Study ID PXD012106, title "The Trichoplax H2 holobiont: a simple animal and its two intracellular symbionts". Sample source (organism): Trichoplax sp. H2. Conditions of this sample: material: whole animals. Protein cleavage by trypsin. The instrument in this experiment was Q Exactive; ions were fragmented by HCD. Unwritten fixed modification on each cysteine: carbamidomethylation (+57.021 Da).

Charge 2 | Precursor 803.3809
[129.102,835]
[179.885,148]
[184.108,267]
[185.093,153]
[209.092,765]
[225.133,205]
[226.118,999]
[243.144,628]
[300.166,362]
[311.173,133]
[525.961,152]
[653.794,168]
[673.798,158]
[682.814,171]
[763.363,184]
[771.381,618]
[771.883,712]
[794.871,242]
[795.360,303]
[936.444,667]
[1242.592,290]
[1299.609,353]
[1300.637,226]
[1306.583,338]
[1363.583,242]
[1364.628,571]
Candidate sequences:
1. NKGPSGEPSISEM[+15.9949]TR (low)
Observed mass: 1604.747 Da
Annotated peaks:
[129.102,835] = ?
[179.885,148] = ?
[184.108,267] = ?
[185.093,153] = ?
[209.092,765] = ?
[225.133,205] = b2-H2O
[226.118,999] = b2-NH3
[243.144,628] = b2
[300.166,362] = b3
[311.173,133] = ?
[525.961,152] = ?
[653.794,168] = y12²⁺
[673.798,158] = y13-NH3²⁺
[682.814,171] = ?
[763.363,184] = ?
[771.381,618] = prec-CH4SO²⁺
[771.883,712] = prec-CH4SO²⁺ iso1
[794.871,242] = prec-NH3²⁺
[795.360,303] = ?
[936.444,667] = y8
[1242.592,290] = y12-CH4SO
[1299.609,353] = y13-CH4SO
[1300.637,226] = ?
[1306.583,338] = y12
[1363.583,242] = ?
[1364.628,571] = ?